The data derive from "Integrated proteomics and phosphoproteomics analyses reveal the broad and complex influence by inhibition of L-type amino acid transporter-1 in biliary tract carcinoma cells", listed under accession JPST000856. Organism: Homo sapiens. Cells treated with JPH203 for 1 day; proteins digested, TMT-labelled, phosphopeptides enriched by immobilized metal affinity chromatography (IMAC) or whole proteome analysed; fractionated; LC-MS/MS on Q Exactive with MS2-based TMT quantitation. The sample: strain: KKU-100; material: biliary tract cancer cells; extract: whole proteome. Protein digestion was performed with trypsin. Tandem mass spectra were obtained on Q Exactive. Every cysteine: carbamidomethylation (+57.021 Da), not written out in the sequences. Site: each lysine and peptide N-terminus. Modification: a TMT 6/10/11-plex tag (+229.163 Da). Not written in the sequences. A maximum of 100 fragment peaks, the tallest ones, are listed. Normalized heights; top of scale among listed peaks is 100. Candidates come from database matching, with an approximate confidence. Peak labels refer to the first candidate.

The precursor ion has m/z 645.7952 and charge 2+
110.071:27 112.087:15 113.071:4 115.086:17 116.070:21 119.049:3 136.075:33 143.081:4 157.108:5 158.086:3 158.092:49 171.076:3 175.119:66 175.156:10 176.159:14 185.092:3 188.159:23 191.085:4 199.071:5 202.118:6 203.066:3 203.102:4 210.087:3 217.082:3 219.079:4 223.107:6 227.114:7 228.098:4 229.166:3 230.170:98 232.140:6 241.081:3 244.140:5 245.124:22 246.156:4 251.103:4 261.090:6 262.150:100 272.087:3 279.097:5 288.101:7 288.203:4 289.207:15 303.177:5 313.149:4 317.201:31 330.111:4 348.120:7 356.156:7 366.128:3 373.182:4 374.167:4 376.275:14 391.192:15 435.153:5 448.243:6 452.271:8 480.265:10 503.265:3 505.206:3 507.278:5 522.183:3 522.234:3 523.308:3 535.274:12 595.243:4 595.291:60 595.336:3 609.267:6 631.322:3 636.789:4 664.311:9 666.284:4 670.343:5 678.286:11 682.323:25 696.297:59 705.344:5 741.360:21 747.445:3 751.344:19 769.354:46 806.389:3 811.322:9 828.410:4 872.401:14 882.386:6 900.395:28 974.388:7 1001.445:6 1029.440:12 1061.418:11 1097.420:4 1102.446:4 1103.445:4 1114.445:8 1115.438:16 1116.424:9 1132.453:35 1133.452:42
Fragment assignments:
175.12,y1 +R
262.15,y2 +S
391.19,y3 +E
522.23,y4 +M
609.27,y5 +S
696.30,y6 +S
811.32,y7 +D
974.39,y8 +Y
317.20,b1 +S
480.27,b2 +Y
595.29,b3 +D
682.32,b4 +S
769.35,b5 +S
900.40,b6 +M
1029.44,b7 +E
157.11,y1-18
158.09,y1-17
244.14,y2-18
245.12,y2-17
373.18,y3-18
374.17,y3-17
505.21,y4-17
678.29,y6-18
664.31,b4-18
751.34,b5-18
882.39,b6-18
289.21,a1
452.27,a2
741.36,a5
872.40,a6
1001.45,a7
636.79,prec-18^2+
191.09,int SM-28
199.07,int ES-18
203.07,int DS
217.08,int ES
219.08,int SM
251.10,int YD-28
261.09,int ME
279.10,int YD
330.11,int SME-18
348.12,int SME
366.13,int YDS
435.15,int SSME
112.09,immonium R-17
136.08,immonium Y
230.17,cleaved tag
Candidate peptides:
1. SYDSSMESR	99%
Elemental formula: C49[13C]4H84N13[15N]O21S; Theoretical neutral mass: 1289.5761 Da; Precursor mass error: -0.2 ppm; Share of listed intensity explained: 67%; Bond coverage: 8 of 8; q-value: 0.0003; Protein: Pre-mRNA-splicing factor CWC22 homolog (CWC22, Q9HCG8); Order not shown by the fragments: none